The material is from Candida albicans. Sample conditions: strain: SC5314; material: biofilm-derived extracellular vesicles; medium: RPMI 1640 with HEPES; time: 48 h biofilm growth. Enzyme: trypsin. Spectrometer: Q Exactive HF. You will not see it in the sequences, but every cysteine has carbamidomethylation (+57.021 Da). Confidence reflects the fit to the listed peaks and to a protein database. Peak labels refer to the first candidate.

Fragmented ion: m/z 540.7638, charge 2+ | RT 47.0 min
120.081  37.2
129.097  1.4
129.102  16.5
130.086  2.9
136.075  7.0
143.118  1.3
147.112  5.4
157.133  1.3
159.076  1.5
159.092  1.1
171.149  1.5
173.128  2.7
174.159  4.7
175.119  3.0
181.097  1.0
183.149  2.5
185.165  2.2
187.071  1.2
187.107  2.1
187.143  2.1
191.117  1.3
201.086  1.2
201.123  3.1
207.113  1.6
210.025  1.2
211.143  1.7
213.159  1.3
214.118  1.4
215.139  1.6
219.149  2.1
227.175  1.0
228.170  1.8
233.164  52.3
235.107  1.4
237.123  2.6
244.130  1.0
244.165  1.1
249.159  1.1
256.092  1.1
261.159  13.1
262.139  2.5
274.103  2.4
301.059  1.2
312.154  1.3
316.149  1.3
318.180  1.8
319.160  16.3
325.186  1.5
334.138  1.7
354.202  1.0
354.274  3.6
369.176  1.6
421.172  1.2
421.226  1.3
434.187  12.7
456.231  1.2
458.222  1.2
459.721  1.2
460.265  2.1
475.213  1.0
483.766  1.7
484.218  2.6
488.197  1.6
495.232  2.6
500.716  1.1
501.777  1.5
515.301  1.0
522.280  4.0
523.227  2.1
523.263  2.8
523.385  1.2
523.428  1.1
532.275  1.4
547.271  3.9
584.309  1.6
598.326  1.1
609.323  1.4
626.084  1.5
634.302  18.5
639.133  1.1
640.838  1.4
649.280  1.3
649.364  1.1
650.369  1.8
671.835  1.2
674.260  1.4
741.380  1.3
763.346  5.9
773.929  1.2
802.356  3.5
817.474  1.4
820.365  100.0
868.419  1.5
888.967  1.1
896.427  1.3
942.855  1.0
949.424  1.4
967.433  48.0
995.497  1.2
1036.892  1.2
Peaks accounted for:
mz,ion
147.112,y(1) +K
262.139,y(2) +D
319.160,y(3) +G
434.187,y(4) +D
547.271,y(5) +I
634.302,y(6) +S
763.346,y(7) +E
820.365,y(8) +G
967.433,y(9) +F
484.218,y(9) 2+
261.159,b(2) +IF
318.180,b(3) +G
129.102,y(1)-H2O
130.086,y(1)-NH3
244.130,y(2)-H2O
802.356,y(8)-H2O
949.424,y(9)-H2O
475.213,y(9)-H2O 2+
233.164,a(2)
159.076,internal-GE-CO
173.128,internal-SI-CO
187.071,internal-GE
201.123,internal-SI
256.092,internal-GES-H2O
274.103,internal-GES
316.149,internal-SID
334.138,internal-FGE
421.172,internal-FGES
120.081,imm. F
Rank 1: IFGESIDGDK
How sure: 0.99
Other possibilities: none close
Mods: none
Chemical formula: C47H73N11O18
Theoretical neutral mass: 1079.5135 Da
Matched intensity: 75%
Precursor neutral mass: 1079.513 Da